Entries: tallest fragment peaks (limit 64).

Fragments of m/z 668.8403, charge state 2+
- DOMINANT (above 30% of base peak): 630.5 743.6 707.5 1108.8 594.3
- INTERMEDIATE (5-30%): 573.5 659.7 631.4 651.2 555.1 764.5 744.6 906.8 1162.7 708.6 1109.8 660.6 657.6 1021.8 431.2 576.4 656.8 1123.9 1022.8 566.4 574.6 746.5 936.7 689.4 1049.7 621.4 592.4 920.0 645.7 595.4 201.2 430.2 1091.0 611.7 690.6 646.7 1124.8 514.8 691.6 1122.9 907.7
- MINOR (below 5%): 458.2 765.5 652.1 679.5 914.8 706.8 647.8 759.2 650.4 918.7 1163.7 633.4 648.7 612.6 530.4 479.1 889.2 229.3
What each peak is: 201.2 -> a2, 229.3 -> b2, 431.2 -> b4, 555.1 -> y10++, 566.4 -> a5, 573.5 -> y5, 574.6 -> y5 13C, 576.4 -> b5-H2O, 594.3 -> b5, 595.4 -> b5 13C, 630.5 -> y6, 631.4 -> y6 13C, 659.7 -> prec-H2O++, 679.5 -> a6, 689.4 -> b6-H2O, 707.5 -> b6, 708.6 -> b6 13C, 743.6 -> y7, 744.6 -> y7 13C, 746.5 -> b7-H2O, 764.5 -> b7, 765.5 -> b7 13C, 906.8 -> y8, 907.7 -> y8 13C, 936.7 -> b9, 1021.8 -> y9, 1022.8 -> y9 13C, 1049.7 -> b10, 1108.8 -> y10, 1109.8 -> y10 13C, 1162.7 -> b11, 1163.7 -> b11 13C
Candidate peptides: {"DISDYIGGDLLR": 0.99}
PTMs: none
Monoisotopic mass: 1335.6670 Da
Error: -0.7 ppm
Protein match: NAD(P)H-quinone oxidoreductase subunit N, chloroplastic (SELMODRAFT_441171, D8RH24)
Residues: 59-70
Measured neutral mass: 1335.666 Da
Peptide ends: one end was not made by the enzyme
Residues whose order the peaks leave open: D1-I2, G8-D9

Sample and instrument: Organism(s): Selaginella moellendorffii. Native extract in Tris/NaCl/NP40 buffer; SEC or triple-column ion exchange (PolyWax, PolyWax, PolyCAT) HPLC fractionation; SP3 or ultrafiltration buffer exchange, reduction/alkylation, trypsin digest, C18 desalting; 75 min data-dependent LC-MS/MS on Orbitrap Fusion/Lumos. enzyme=trypsin. For these measurements the instrument was Orbitrap Fusion Lumos. MS2 resolution: low (0.5 m/z tolerance).